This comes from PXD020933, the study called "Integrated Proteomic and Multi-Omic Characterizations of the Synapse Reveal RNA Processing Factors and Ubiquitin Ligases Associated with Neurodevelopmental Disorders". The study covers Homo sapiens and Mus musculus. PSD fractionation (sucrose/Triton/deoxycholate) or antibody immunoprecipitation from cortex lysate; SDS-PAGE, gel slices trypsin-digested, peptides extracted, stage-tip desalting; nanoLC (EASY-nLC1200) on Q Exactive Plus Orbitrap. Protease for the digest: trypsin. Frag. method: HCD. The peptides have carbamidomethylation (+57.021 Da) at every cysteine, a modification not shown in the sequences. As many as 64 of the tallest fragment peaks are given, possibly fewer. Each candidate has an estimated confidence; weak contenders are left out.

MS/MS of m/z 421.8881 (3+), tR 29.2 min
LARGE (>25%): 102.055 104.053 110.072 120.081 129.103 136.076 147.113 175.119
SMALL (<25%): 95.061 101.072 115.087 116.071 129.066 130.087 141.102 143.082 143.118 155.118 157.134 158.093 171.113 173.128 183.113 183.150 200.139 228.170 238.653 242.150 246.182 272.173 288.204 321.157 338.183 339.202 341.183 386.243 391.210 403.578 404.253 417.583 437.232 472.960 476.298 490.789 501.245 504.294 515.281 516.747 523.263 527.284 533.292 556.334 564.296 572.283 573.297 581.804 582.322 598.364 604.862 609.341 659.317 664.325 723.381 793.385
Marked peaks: y1 +R = 175.119, y2 +Y = 338.183, y3 +Y = 501.245, y4 +A = 572.283, y5 +S = 659.317, y7 2+ +IT = 437.232, b3 +YRA = 391.210, b4 +I = 504.294, y1-NH3 = 158.093, y2-NH3 = 321.157, a4 = 476.298, Y immonium = 136.076
What it could be:
1) YRAITSAYYR (confident, 99%)
Mods: none | Monoisotopic mass: 1262.6408 Da | Error: +1.3 ppm | Cleavages seen: 7 of 9 | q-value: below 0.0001